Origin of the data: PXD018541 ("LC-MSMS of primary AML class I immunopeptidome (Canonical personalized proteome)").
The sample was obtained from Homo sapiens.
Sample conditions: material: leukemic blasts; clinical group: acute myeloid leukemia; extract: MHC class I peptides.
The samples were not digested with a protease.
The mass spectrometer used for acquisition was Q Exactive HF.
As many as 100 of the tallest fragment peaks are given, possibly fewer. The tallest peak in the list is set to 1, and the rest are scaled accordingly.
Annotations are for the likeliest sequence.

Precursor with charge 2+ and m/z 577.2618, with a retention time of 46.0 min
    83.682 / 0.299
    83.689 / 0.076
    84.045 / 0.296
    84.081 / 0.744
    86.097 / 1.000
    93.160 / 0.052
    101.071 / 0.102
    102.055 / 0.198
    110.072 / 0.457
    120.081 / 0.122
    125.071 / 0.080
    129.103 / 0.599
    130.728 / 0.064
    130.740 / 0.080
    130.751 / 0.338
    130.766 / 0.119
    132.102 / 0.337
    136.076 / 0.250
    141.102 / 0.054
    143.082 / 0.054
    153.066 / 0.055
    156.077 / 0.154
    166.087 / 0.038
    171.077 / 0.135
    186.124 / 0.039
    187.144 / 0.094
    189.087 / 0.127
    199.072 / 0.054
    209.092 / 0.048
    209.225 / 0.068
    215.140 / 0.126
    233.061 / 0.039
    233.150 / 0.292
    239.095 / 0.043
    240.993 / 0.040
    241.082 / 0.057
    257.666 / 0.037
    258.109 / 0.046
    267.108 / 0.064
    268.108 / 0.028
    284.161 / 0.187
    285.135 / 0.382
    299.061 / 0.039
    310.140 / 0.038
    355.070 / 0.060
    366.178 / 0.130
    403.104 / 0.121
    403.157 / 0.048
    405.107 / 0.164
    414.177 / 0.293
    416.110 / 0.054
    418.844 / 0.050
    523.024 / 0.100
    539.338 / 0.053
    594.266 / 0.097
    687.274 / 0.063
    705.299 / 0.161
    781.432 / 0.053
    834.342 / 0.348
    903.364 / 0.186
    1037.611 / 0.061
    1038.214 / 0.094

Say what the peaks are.
y1 +I (132.102) | y2 +T (233.150) | b2 +FH (285.135) | b3 +E (414.177) | b5 +YQ (705.299) | b6 +E (834.342) | y2-H2O (215.140) | b7-H2O (903.364) | int. ST-H2O (171.077) | int. ST (189.087) | int. QE (258.109) | int. HE (267.108) | Imm-E-H2O (84.045) | Imm-L/I (86.097) | Imm-Q (101.071) | Imm-E (102.055) | Imm-H (110.072) | Imm-F (120.081) | Imm-Y (136.076)

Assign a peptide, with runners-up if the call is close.
FHEYQESTI - 99%

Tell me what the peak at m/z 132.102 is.
The annotation at m/z 132.102 is y1, which stands for the last residue (I), charge 1+.

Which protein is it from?
Ras-related protein Rab-5B (RAB5B, P61020), residues 45 to 53 (shared; other genes: 1).

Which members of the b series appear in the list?
b2, b3, b5 and b6.

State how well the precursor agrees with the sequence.
That is an error of +0.3 ppm, since the calculated m/z is 577.2617.